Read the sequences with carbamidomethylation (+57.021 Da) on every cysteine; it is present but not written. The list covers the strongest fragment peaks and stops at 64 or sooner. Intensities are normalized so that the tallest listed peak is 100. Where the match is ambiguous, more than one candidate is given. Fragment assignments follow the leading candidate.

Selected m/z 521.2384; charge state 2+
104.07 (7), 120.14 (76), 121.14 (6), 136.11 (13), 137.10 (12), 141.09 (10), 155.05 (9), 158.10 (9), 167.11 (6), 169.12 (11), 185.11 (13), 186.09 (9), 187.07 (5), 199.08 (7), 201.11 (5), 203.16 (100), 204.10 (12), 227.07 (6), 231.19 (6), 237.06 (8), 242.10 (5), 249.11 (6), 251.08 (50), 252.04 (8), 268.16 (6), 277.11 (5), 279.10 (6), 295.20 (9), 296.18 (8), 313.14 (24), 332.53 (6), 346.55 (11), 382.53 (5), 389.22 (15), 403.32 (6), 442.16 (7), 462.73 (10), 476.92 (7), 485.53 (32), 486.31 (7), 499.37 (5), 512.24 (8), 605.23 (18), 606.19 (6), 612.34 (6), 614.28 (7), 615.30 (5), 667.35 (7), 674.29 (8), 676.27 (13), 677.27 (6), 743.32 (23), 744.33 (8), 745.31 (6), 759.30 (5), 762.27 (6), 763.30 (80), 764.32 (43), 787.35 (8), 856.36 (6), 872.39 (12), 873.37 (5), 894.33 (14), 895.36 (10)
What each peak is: y1 +R(+10.01) (185.11); y2 +Q (313.14); y3 +E (442.16); y4 +Y (605.23); y5 +A (676.27); y6 +S (763.30); y7 +M (894.33); b2 +FM (279.10); y1-H2O (167.11); y2-H2O (295.20); a2 (251.08); precursor-H2O 2+ (512.24); imm(M) (104.07); imm(Y) (136.11); y4 isotope (606.19); y5 isotope (677.27); y6 isotope (764.32)
Top candidate: FMSAYEQR(+10.01)
Reliability: confident
Also possible: nothing close
PTMs: a heavy SILAC label on R8
Formula: C39[13C]6H66N8[15N]4O14S
Monoisotopic mass: 1040.4625 Da
Cleavages seen: 7 of 7
Source protein: Splicing factor 3A subunit 2 (SF3A2, Q15428)
Species: Homo sapiens
Observed mass: 1040.462 Da

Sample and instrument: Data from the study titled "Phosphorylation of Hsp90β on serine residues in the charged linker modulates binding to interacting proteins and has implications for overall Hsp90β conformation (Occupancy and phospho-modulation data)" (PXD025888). Sample source (organism): Homo sapiens. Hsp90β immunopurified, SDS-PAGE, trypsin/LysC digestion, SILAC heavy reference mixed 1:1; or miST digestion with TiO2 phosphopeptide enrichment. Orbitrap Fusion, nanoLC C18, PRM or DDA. Spectra were acquired on Orbitrap Fusion. Fragments were measured at unit resolution, so match them within 0.5 m/z.